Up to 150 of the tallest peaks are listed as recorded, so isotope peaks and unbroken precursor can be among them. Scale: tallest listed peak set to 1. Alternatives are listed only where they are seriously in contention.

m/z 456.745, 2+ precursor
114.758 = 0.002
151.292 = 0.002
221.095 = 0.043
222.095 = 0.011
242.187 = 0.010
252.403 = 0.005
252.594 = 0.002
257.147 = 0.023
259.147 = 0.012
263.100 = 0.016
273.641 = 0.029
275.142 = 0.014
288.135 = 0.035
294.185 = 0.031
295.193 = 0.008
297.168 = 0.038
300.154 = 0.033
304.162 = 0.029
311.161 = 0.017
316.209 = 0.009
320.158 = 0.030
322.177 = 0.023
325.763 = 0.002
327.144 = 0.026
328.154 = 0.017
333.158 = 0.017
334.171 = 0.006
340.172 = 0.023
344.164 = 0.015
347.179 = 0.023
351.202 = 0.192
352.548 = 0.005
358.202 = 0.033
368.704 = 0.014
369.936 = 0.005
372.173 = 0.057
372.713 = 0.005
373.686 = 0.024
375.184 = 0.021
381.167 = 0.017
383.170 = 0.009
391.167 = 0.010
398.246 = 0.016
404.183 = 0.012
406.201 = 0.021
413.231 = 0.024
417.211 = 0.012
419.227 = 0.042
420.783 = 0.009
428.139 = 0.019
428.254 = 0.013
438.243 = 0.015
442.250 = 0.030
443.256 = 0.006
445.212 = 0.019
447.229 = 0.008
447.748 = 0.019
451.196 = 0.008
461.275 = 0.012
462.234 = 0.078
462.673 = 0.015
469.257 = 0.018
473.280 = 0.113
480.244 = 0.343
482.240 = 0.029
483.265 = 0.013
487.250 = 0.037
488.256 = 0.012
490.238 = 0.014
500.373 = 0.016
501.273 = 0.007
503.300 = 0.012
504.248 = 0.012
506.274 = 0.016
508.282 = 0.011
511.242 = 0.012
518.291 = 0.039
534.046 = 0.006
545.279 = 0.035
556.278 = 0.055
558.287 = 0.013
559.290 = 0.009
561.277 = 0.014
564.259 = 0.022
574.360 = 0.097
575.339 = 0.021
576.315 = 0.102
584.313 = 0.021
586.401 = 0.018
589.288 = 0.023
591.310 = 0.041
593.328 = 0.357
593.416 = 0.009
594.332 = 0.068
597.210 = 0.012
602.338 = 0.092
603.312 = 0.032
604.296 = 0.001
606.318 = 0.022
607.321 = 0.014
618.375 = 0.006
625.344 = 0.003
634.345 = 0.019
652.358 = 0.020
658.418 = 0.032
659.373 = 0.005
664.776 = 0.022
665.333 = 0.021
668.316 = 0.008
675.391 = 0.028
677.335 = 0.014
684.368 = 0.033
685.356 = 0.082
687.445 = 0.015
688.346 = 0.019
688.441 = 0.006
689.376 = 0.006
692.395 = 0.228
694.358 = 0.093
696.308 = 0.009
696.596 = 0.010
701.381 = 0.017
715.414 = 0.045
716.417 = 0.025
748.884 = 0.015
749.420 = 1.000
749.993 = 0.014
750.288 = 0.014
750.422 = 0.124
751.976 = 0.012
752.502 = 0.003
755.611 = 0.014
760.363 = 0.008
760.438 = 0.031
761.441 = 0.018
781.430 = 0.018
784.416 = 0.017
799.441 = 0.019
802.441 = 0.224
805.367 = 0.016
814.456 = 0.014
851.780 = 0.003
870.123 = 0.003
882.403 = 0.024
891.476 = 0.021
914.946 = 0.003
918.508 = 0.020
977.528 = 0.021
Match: YGVIEGFK
Confidence: near certain
Mods: none
Chemical formula: C44H65N9O12
Explained intensity: 46%
Bonds covered: 6 of 7
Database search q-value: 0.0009
Protein match: TonB-linked outer membrane protein, SusC/RagA family (SAMN05444388_10228, A0A1M5IBV6)
Protein positions: 803-810
Protein's organism: Flavobacterium johnsoniae
Identified fragments: 221.095 b2, 294.185 y2, 297.168 y5 2+, 300.154 IEG internal, 320.158 b3, 334.171 y3-NH3, 351.202 y3, 462.234 y4-H2O, 480.244 y4, 593.328 y5, 594.332 y5 isotope, 692.395 y6, 749.420 y7, 750.422 y7 isotope

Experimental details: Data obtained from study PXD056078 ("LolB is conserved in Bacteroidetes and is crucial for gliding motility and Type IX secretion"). Source organism: Flavobacterium johnsoniae. Cleavage enzyme: trypsin. Spectra were acquired on timsTOF Pro.